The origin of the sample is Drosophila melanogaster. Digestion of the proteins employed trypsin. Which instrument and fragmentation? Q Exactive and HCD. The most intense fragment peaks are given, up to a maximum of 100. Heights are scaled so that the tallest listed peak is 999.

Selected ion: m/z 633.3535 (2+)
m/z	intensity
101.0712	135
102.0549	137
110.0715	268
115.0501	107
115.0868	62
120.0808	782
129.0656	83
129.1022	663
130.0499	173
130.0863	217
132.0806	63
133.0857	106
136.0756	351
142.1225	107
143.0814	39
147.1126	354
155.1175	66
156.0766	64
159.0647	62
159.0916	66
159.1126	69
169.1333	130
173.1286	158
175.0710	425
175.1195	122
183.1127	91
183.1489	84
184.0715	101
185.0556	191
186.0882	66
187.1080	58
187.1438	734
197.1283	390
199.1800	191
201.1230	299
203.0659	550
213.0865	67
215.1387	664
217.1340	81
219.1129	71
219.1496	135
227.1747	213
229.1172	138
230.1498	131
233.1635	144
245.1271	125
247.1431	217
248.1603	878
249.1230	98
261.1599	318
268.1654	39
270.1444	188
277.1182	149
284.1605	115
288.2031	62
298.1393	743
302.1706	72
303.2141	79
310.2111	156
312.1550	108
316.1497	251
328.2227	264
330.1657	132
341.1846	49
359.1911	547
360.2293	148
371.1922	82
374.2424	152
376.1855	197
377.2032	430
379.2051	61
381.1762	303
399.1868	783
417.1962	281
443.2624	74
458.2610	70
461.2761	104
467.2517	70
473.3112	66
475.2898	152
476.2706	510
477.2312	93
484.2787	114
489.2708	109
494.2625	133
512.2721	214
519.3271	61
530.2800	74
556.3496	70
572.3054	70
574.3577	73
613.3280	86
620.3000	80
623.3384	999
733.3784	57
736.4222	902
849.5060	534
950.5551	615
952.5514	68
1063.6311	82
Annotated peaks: {"147.1126": "y1 +K", "248.1603": "y2 +T", "377.2032": "y3 +E", "476.2706": "y4 +V", "623.3384": "y5 +F", "736.4222": "y6 +I", "849.5060": "y7 +L", "950.5551": "y8 +T", "1063.6311": "y9 +L", "203.0659": "b2 +DS", "316.1497": "b3 +L", "417.1962": "b4 +T", "530.2800": "b5 +L", "129.1022": "y1-H2O", "130.0863": "y1-NH3", "230.1498": "y2-H2O", "359.1911": "y3-H2O", "458.2610": "y4-H2O", "185.0556": "b2-H2O", "298.1393": "b3-H2O", "399.1868": "b4-H2O", "512.2721": "b5-H2O", "175.0710": "a2", "173.1286": "SL-CO internal", "183.1127": "SL-H2O internal", "187.1438": "LT-CO internal", "197.1283": "LT-H2O internal", "199.1800": "LI-CO internal", "201.1230": "SL internal", "215.1387": "LT internal", "219.1496": "FV-CO internal", "227.1747": "LI internal", "229.1172": "VE internal", "233.1635": "IF-CO internal", "247.1431": "FV internal", "261.1599": "IF internal", "284.1605": "SLT-H2O internal", "302.1706": "SLT internal", "310.2111": "LTL-H2O internal", "312.1550": "VET-H2O internal", "328.2227": "LTL internal", "330.1657": "VET internal", "360.2293": "IFV internal", "374.2424": "LIF internal", "376.1855": "FVE internal", "473.3112": "LIFV internal", "475.2898": "TLIF internal", "477.2312": "FVET internal", "489.2708": "IFVE internal", "102.0549": "E immonium", "120.0808": "F immonium"}
Top hit: DSLTLIFVETK
Posterior probability: 99%
Chemical formula: C58H96N12O19
Monoisotopic mass: 1264.6915 Da
Share of listed intensity explained: 77%
Cleavages seen: 9 of 10
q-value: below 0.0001
Order not shown by the fragments: D1-S2